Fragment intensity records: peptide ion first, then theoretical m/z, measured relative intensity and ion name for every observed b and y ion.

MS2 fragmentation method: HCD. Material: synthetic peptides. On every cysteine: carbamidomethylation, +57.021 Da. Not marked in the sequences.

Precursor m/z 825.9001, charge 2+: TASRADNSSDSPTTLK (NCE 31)
147.113 320 y1
260.197 240 y2
361.245 230 y3
546.731 60 b11²⁺
559.345 220 y5
595.258 60 b12²⁺
602.289 260 b6
645.781 110 b13²⁺
646.377 749 y6
716.332 60 b7
752.847 40 b15²⁺
803.364 50 b8
848.436 40 y8
890.396 40 b9
1005.423 999 b10
1049.511 260 y10
1092.455 569 b11
1290.556 160 b13
1391.603 190 b14
1504.687 180 b15

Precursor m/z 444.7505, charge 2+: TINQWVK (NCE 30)
147.113 150 y1
215.139 180 b2
246.181 60 y2
329.182 10 b3
394.227 10 y6²⁺
432.261 160 y3
457.241 10 b4
560.319 190 y4
674.362 999 y5
742.388 20 b6
787.446 999 y6

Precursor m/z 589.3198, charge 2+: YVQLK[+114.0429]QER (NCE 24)
175.119 180 y1
263.139 290 b2
304.162 80 y2
391.198 320 b3
432.220 200 y3
458.254 639 y6²⁺
507.788 130 y7²⁺
674.358 230 y4
787.442 500 y5
915.501 999 y6
1003.521 110 b7